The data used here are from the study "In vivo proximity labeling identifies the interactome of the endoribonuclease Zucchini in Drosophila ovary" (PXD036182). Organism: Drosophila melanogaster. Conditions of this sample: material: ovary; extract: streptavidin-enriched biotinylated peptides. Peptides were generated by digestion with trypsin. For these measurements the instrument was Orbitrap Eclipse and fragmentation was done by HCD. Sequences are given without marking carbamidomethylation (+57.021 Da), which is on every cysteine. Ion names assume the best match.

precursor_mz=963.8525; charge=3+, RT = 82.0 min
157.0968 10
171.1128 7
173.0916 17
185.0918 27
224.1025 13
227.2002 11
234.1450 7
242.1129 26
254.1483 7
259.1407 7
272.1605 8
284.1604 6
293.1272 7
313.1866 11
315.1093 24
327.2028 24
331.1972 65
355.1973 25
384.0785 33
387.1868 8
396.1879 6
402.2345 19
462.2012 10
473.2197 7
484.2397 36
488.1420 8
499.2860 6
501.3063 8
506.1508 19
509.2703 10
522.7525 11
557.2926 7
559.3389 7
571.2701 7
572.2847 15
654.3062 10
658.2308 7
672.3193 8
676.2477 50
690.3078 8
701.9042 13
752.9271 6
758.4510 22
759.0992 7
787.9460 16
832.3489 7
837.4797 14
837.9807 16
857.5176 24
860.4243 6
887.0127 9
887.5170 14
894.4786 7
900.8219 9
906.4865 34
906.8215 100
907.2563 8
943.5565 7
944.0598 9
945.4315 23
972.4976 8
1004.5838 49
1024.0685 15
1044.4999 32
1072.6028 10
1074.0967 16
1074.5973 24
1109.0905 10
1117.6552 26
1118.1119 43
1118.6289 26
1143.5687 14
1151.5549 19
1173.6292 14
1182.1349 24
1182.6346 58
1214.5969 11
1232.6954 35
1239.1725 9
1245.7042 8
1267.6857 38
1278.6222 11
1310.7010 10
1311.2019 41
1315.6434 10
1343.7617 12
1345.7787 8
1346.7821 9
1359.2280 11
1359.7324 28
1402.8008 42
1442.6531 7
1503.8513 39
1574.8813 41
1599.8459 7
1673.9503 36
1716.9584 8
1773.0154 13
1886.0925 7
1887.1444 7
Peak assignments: 157.0968 y3-H2O++; 173.0916 b2; 224.1025 int PSG-H2O; 234.1450 y2; 242.1129 int PSG; 254.1483 int VAT-H2O; 272.1605 int VAT; 313.1866 y3-H2O; 331.1972 y3; 355.1973 int PSGL; 387.1868 int SGLE; 396.1879 b5-H2O; 402.2345 y4; 462.2012 int STCL; 484.2397 int PSGLE; 501.3063 y5; 509.2703 b6-H2O; 559.3389 y10++; 571.2701 int PSGLES; 701.9042 y13++; 758.4510 y7; 787.9460 y15++; 837.4797 y16++; 837.9807 y16++ 13C; 857.5176 y8; 887.0127 y17++; 887.5170 y17++ 13C; 906.4865 y26+++; 906.8215 y26+++ 13C; 943.5565 y18++; 944.0598 y18++ 13C; 1004.5838 y9; 1074.0967 y20++; 1074.5973 y20++ 13C; 1109.0905 y21-NH3++; 1173.6292 y22-NH3++; 1182.1349 y22++; 1182.6346 y22++ 13C; 1232.6954 y11; 1310.7010 y25++; 1315.6434 b13; 1345.7787 y12; 1346.7821 y12 13C; 1359.2280 y26++; 1359.7324 y26++ 13C; 1402.8008 y13; 1503.8513 y14; 1574.8813 y15; 1673.9503 y16; 1773.0154 y17; 1886.0925 y18
Rank 1: TAPSGLESTCLVVATGLDLFVTRVAPSK
Confidence in the match: 0.99
Mods: only the fixed ones
Calculated mass: 2888.5317 Da
Error: +1.4 ppm
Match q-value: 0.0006
Measured neutral mass: 2888.536 Da
Order not fixed by the main ion series: T1-A2, S4-L6, E7-S8, T9-C10, T22-R23, S27-K28